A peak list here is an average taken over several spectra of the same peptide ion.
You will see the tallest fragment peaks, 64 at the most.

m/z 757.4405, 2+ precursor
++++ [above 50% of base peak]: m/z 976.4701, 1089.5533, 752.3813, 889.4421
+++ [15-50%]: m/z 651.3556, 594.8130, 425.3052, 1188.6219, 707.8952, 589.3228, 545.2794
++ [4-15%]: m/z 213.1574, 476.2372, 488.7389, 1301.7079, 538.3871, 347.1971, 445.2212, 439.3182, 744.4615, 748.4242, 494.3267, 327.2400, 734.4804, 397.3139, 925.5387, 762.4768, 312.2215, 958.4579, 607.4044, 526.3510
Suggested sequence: VLIVLSHYLETAR, probability 99%
Molecular formula: C70H116N18O19
Share of listed intensity explained: 96%
Cleavages seen: 10 of 12
Peak annotations: 347.1971 [y3], 476.2372 [y4], 589.3228 [y5], 752.3813 [y6], 889.4421 [y7], 445.2212 [y7++], 976.4701 [y8], 488.7389 [y8++], 1089.5533 [y9], 545.2794 [y9++], 1188.6219 [y10], 594.8130 [y10++], 1301.7079 [y11], 651.3556 [y11++], 707.8952 [y12++], 213.1574 [b2], 425.3052 [b4], 538.3871 [b5], 762.4768 [b7], 925.5387 [b8], 958.4579 [y8-H2O], 607.4044 [b6-H2O], 744.4615 [b7-H2O], 397.3139 [a4], 734.4804 [a7], 748.4242 [parent-H2O++], 439.3182 [internal-LIVL]

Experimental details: The sample originates from Zea mays. For these spectra the fragmentation method was CID.